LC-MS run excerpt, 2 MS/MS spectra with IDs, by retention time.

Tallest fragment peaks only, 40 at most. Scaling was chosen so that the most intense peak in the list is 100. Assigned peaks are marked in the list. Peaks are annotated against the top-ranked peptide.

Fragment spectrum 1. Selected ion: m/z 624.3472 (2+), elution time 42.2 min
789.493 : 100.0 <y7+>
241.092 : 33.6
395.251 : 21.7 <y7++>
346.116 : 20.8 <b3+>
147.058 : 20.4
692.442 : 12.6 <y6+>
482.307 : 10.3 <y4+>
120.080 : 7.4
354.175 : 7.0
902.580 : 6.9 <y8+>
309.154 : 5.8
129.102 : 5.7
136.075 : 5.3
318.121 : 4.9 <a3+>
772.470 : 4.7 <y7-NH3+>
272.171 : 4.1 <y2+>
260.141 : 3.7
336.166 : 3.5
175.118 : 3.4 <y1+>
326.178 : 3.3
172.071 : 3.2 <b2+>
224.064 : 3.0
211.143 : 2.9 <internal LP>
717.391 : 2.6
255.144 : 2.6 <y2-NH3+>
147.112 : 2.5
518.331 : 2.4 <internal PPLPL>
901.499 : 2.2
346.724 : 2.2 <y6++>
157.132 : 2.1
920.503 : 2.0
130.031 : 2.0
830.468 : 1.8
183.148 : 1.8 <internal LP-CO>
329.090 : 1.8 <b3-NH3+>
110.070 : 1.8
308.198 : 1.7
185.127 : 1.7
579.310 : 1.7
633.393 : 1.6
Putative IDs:
#1 GNC[+71.0371]LPPLPLPR: very likely, 90%

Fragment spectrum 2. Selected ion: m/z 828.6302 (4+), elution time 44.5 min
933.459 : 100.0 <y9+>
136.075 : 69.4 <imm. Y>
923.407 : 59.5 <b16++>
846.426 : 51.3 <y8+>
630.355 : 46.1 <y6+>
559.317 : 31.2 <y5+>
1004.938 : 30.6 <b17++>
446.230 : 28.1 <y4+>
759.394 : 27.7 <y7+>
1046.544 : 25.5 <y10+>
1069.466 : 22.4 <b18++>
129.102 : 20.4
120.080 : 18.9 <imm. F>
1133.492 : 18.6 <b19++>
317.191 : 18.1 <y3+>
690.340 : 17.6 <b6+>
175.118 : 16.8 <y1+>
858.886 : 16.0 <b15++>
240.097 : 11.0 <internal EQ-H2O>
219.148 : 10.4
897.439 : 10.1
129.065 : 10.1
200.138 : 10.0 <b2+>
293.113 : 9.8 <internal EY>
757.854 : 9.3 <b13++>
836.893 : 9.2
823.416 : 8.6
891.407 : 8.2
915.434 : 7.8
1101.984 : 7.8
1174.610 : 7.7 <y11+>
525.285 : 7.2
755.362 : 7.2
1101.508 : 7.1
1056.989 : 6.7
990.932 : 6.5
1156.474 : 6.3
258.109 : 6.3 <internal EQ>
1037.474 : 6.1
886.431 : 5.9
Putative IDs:
#1 AKVDEFPLC[+71.0371]GHM[+15.9949]VSDEYEQLSSEALEAAR: very likely, 90%

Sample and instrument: Species: Homo sapiens. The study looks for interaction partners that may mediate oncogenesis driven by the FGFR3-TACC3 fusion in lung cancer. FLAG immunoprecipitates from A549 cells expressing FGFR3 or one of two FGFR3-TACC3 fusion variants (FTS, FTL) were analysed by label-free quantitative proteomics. Experimental condition: strain: A549; material: cell lysate immunoprecipitate; extract: anti-FLAG immunoprecipitation. The digest was prepared with trypsin. Instrument: Orbitrap Exploris 480, HCD.